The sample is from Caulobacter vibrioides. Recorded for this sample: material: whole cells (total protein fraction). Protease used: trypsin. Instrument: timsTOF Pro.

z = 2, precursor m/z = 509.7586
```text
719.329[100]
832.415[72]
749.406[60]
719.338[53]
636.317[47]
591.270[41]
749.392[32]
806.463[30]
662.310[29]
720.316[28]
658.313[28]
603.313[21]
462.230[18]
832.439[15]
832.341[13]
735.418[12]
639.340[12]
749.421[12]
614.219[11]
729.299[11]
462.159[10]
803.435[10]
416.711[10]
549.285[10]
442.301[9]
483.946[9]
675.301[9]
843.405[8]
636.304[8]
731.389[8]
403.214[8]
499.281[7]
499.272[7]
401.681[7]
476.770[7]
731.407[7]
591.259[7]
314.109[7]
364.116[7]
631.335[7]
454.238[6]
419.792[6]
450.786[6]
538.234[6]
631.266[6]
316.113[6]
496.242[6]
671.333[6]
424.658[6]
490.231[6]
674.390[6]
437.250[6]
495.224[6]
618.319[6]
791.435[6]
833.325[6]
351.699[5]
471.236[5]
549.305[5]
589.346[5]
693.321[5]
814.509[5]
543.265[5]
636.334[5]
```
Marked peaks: 316.113 int(AED), 416.711 y8^2, 462.230 y4, 591.270 y5, 662.310 y6, 719.329 y7, 832.415 y8
Possible peptides:
1. SVLGAEDATR, probability 0.99
Chemical formula: C41H71N13O17; Precursor error: -6.3 ppm; Intensity explained: 29%; Backbone bonds with an ion: 5 of 9; Source protein: ABC transporter, ATP-binding protein (CC_3299, Q9A3A5); Position in protein: 62-71; Observed mass: 1017.503 Da; Residues whose order the peaks leave open: S1-V2, D7-R10